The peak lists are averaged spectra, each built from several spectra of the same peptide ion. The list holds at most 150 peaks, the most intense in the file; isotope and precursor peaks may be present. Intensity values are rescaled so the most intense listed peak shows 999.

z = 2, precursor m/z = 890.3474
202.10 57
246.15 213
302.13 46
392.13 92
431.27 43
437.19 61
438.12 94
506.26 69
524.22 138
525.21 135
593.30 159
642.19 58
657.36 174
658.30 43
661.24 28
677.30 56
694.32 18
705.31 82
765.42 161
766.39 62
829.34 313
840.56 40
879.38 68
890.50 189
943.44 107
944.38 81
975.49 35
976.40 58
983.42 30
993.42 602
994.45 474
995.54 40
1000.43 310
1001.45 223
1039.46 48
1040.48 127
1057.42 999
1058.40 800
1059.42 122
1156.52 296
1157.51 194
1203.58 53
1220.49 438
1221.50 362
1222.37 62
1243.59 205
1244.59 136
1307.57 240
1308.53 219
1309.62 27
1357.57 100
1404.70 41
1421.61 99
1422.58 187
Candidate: GN(+0.98)GENSYGGNGDM(+15.99)TYAR
Reliability: fairly high
Lower-ranked matches: GNGEN(+0.98)SYGGNGDM(+15.99)TYAR [very low]
The peaks do not settle the modification site.
Formula: C70H102N22O31S
Calculated monoisotopic mass: 1778.6802 Da
Share of listed intensity explained: 56%
Backbone bonds with an ion: 9 of 16
Species: Escherichia coli
Ions assigned under the best match: a3 202.10, y2 246.15, y3-NH3 392.13, y5 657.36, y5 M+1 658.30, b7-H2O 705.31, y7 829.34, y8 943.44, y8 M+1 944.38, y9-NH3 983.42, y9 1000.43, y9 M+1 1001.45, y10-H2O 1039.46, y10-NH3 1040.48, y10 1057.42, y10 M+1 1058.40, y11-NH3 1203.58, y11 1220.49, y11 M+1 1221.50, y12 1307.57, y12 M+1 1308.53, y13 1421.61

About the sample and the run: The sample was sourced from Escherichia coli. Frag. method: HCD. Fragment masses are of low resolution, good to about 0.5 m/z.